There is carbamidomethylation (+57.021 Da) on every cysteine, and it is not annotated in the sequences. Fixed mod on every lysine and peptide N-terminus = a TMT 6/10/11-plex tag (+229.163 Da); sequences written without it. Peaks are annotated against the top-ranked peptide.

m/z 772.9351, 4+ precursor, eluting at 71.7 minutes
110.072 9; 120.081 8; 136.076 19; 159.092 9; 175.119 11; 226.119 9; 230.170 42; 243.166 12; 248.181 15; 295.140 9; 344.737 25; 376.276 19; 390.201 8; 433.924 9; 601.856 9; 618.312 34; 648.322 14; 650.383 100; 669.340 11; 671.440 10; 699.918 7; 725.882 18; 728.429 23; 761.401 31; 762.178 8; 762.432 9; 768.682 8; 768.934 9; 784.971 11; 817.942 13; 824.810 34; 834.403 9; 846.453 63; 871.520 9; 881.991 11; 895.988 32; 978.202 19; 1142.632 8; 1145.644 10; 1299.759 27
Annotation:
- Imm-Y, 136.076
- internal PGA, 226.119
- intact tag, 230.170
- y_4^2+, 344.737
- y_1, 376.276
- b_1, 390.201
- y_11^3+, 433.924
- y_10^2+, 601.856
- y_11^2+, 650.383
- y_4-NH3, 671.440
- y_12^2+, 699.918
- y_13^2+, 728.429
- p-NH3^4+, 768.682
- p-NH3^4+ isotope, 768.934
- y_14^2+, 784.971
- y_22^3+, 824.810
- y_6-NH3, 871.520
- y_11, 1299.759
Best hit: CLNGLRETYLALGVPGASVAEGVRK
Reliability: highly likely
Modified residues: only the fixed ones
Theoretical neutral mass: 3087.7269 Da
Error: -5.0 ppm
Cleavages seen: 9 of 24
Precursor neutral mass: 3087.711 Da

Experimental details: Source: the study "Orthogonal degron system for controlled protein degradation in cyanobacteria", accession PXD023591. The material is from Synechococcus elongatus PCC 7942 = FACHB-805. Digestion was done with trypsin.